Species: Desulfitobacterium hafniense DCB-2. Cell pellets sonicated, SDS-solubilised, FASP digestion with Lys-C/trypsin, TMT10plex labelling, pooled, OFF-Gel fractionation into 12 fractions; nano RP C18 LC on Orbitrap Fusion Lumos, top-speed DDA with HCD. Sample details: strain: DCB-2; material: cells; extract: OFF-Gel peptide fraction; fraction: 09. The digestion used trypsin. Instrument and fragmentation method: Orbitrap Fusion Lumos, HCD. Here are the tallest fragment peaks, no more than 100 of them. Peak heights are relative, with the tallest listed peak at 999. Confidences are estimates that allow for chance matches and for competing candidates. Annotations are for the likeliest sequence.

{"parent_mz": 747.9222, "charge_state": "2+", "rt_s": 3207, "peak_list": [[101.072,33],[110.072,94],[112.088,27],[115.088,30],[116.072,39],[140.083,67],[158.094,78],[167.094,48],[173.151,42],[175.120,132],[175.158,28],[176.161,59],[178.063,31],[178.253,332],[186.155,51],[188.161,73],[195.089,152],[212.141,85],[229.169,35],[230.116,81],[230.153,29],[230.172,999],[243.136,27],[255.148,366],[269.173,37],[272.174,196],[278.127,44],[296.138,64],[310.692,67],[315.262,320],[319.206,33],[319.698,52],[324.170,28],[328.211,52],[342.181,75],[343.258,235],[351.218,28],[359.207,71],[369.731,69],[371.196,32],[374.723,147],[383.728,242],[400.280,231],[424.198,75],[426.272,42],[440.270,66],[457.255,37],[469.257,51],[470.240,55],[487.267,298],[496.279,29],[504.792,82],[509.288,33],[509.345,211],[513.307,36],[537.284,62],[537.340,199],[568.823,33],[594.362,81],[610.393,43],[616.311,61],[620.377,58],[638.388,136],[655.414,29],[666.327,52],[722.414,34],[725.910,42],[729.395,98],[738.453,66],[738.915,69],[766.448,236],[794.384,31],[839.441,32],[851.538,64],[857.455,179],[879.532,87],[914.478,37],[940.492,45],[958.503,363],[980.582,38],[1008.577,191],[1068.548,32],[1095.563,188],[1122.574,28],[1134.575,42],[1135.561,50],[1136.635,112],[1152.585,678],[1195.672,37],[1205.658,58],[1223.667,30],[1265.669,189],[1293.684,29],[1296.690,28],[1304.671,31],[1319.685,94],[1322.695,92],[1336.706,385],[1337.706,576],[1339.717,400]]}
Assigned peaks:
230.17 → whole tag
1152.59 → y_10
255.15 → y_2-NH3
958.50 → y_8
315.26 → a_1
487.27 → y_4
383.73 → b_5^2
766.45 → b_5
343.26 → b_1
400.28 → b_2
509.35 → a_3
537.34 → b_3
272.17 → y_2
1008.58 → b_7
1095.56 → y_9
857.46 → y_7
195.09 → int GH
374.72 → b_5-H2O^2
638.39 → b_4
175.12 → y_1
1136.64 → b_8
729.40 → y_6
110.07 → immonium H
879.53 → b_6
504.79 → b_7^2
230.12 → int TQ
158.09 → y_1-NH3
342.18 → y_3-NH3
424.20 → int GHTQ
359.21 → y_3
738.92 → p-H2O^2
440.27 → b_6^2
738.45 → a_5
296.14 → int GHT
851.54 → a_6
616.31 → y_5
620.38 → b_4-H2O
1205.66 → b_9-H2O
470.24 → y_4-NH3
469.26 → y_4-H2O
1135.56 → y_10-NH3
167.09 → int GH-CO
940.49 → y_8-H2O
278.13 → int GHT-H2O
610.39 → a_4
1134.58 → y_10-H2O
980.58 → a_7
1195.67 → a_9
101.07 → immonium Q
568.82 → b_8^2
371.20 → int QIE
839.44 → y_7-H2O
1223.67 → b_9
496.28 → b_7-NH3^2
112.09 → immonium R-NH3
243.14 → int IE
First choice: [+229.1629]-IGHTQIEQSPR - 99%
Modifications: a TMT 6/10/11-plex tag on the N-terminus | Elemental formula: C61[13C]4H108N19[15N]O20 | Calculated monoisotopic mass: 1493.8153 Da | Explained intensity: 68% | Backbone bonds with an ion: 10 of 10 | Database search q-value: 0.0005 | Taxon: Desulfitobacterium hafniense | Observed mass: 1493.830 Da | Residues the ladder does not order: none